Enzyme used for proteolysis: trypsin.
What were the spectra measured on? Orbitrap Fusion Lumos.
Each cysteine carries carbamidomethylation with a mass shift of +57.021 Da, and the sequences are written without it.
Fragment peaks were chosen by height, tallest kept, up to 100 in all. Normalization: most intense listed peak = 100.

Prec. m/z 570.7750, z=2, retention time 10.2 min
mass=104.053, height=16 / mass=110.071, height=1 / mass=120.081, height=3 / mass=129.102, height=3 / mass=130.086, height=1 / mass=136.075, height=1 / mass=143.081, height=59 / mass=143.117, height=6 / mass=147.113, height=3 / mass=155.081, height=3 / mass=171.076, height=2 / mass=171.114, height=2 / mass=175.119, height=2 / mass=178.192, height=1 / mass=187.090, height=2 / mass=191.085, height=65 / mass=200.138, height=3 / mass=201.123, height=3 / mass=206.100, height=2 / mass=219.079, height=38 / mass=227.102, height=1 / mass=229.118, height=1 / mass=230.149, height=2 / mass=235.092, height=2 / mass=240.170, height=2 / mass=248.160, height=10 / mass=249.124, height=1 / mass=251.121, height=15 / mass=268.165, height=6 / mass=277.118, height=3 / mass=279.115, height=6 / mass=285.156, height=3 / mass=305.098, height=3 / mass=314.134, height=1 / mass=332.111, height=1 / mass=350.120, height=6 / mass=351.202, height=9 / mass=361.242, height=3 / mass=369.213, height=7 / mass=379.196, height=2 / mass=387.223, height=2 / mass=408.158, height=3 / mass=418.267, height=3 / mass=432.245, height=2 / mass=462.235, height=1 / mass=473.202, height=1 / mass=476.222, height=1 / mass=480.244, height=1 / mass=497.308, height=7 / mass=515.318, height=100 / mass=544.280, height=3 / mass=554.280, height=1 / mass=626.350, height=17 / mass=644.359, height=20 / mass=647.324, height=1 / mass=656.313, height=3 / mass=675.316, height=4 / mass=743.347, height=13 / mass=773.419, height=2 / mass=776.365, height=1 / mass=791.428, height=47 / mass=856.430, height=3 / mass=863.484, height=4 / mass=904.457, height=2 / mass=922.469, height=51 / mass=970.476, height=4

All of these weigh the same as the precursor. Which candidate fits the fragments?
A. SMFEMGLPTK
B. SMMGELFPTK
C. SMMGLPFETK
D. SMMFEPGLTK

Choice D (SMMFEPGLTK). b and y ions with a match: 5 for A, 6 for B, 6 for C and 10 for D.

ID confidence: 99%
Fragment annotation:
104.053	M immonium
120.081	F immonium
129.102	y1-H2O
130.086	y1-NH3
143.117	int GL-CO
147.113	y1
155.081	int PG
171.114	int GL
191.085	a2
219.079	b2
227.102	int EP
230.149	y2-H2O
248.160	y2
249.124	int FE-CO
251.121	int MF-CO
268.165	int PGL
277.118	int FE
279.115	int MF
332.111	b3-H2O
350.120	b3
361.242	y3
369.213	int PGLT
408.158	int MFE
418.267	y4
497.308	y5-H2O
515.318	y5
626.350	y6-H2O
644.359	y6
773.419	y7-H2O
791.428	y7
904.457	y8-H2O
922.469	y8